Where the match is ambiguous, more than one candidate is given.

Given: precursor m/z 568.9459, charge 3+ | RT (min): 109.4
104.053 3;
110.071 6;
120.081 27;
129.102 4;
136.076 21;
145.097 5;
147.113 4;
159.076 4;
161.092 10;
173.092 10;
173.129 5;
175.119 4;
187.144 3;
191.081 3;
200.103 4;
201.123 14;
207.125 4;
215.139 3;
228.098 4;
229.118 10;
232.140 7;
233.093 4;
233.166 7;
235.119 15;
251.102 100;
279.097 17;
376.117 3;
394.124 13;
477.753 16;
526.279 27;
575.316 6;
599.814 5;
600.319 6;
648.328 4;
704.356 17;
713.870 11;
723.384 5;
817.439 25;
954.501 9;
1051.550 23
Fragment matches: 175.119 = y1, 232.140 = y2, 575.316 = y5, 704.356 = y6, 817.439 = y7, 954.501 = y8, 477.753 = y8^2, 1051.550 = y9, 526.279 = y9^2, 599.814 = y10^2, 713.870 = y12^2, 279.097 = b2, 394.124 = b3, 376.117 = b3-H2O, 251.102 = a2, 187.144 = int TI-CO, 201.123 = int DI-CO, 207.125 = int PH-CO, 215.139 = int TI, 229.118 = int DI, 235.119 = int PH, 110.071 = Imm-H, 120.081 = Imm-F, 136.076 = Imm-Y, 600.319 = y10^2 isotope
Putative peptide: DYDIFPHIETIEGR
Confidence: secure, 99%
Modified residues: none
Molecular formula: C77H113N19O25
Calculated monoisotopic mass: 1703.8155 Da
Bonds covered: 10 of 13
Neutral mass: 1703.816 Da
Order not fixed by the main ion series: D1-Y2, T10-E12

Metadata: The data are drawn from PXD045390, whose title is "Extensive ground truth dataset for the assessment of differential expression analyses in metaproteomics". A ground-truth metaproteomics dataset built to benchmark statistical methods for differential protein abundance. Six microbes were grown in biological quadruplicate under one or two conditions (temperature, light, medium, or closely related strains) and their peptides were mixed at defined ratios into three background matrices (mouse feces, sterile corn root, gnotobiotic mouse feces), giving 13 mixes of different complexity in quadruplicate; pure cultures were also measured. Proteins were proteolysed with trypsin. Acquisition details: instrument Orbitrap Exploris 480, fragmentation HCD.